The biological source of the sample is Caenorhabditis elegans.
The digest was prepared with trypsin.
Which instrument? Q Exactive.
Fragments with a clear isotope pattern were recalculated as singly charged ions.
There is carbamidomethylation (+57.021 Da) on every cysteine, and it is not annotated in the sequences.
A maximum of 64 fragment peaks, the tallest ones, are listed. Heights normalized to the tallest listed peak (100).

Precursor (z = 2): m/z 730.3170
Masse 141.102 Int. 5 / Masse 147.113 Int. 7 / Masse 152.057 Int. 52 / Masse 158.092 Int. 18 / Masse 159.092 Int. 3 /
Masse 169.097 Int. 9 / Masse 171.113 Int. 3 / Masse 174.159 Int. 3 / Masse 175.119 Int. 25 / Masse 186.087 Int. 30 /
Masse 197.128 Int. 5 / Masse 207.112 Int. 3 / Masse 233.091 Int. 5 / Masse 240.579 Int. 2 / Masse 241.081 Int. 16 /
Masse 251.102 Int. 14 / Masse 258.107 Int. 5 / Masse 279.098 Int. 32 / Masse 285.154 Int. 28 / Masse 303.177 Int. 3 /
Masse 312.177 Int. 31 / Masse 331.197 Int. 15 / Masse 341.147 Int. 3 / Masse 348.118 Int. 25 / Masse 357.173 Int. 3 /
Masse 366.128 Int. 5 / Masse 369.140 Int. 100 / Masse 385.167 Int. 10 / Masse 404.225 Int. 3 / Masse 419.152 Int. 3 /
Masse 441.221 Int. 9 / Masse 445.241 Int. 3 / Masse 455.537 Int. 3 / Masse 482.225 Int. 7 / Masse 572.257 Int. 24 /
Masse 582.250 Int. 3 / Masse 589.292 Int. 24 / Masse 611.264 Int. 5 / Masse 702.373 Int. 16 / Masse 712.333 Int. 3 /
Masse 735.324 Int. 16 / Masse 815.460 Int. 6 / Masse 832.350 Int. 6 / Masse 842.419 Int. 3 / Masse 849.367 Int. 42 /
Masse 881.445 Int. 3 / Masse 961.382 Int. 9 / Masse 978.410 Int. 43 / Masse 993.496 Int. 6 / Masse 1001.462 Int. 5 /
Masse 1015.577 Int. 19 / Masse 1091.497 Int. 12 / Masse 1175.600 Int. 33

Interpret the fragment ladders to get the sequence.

At charge 2+, a precursor m/z of 730.3170 gives a neutral mass of 1458.619 Da.

In the y series, reading runs from the C-terminus and begins at water plus a proton (19.018):
y1 175.119: +156.101 = R
y2 312.177: +137.058 = H
y3 441.221: +129.044 = E
y4 572.257: +131.036 = M
y5 735.324: +163.067 = Y
y6 849.367: +114.043 = N
y7 978.410: +129.043 = E
y8 1091.497: +113.087 = L/I
The gap from the last y ion to the whole peptide (MH+) is 368.13, which corresponds to a gap of unknown composition

From the N-terminus, the b series, with one proton (1.007) as its origin:
b 241.081: +240.074 = a gap of unknown composition
b 369.140: +128.059 = Q
b 482.225: +113.085 = L/I
b 611.264: +129.039 = E

What the steps support is [240.074]QLENYMEHR; they leave the rest open. L stands for leucine or isoleucine, which have the same mass.

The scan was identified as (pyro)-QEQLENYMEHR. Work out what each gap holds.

240.074 Da is (pyro)-QE, whose residues add up to 240.075.
Its calculated mass is 1458.620 Da, and the precursor gives 1458.619.

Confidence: near certain, 99%
Labelled peaks:
175.12	y1
312.18	y2
441.22	y3
572.26	y4
735.32	y5
849.37	y6
978.41	y7
1091.50	y8
241.08	b2
369.14	b3
482.23	b4
611.26	b5
158.09	y1-NH3
961.38	y7-NH3
341.15	a3
258.11	internal EQ